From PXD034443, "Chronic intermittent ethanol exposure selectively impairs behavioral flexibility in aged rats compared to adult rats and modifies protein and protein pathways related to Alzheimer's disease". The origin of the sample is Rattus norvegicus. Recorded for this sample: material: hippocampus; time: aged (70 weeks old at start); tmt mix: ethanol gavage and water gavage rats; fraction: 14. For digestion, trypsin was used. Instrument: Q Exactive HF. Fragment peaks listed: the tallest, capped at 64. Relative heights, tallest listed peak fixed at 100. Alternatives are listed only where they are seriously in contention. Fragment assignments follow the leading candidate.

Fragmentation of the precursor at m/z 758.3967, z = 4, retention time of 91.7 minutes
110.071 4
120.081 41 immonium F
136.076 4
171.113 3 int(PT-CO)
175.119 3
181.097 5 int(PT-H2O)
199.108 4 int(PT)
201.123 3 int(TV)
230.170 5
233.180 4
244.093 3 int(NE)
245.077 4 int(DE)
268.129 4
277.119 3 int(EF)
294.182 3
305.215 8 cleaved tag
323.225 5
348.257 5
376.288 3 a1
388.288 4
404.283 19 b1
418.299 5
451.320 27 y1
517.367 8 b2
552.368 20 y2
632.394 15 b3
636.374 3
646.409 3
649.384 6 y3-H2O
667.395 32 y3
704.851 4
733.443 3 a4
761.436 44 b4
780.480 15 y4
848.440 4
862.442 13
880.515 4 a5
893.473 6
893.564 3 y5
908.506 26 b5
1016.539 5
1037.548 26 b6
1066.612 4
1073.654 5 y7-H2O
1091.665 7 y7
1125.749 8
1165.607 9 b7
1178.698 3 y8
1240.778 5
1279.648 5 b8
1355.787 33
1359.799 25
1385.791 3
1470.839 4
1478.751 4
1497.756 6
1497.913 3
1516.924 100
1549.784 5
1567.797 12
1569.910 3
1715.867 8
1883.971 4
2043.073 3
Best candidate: (tmtpro)-VLDEFEQNEDETVSPTLLDTK(tmtpro)
Confidence: 99%
Next best: n/a
PTMs: a TMTpro tag on the N-terminus and a TMTpro tag on K21; Share of listed intensity explained: 53%; Source protein: Zinc finger FYVE domain-containing protein (Zfyve9, A6JYW0); Precursor neutral mass: 3029.558 Da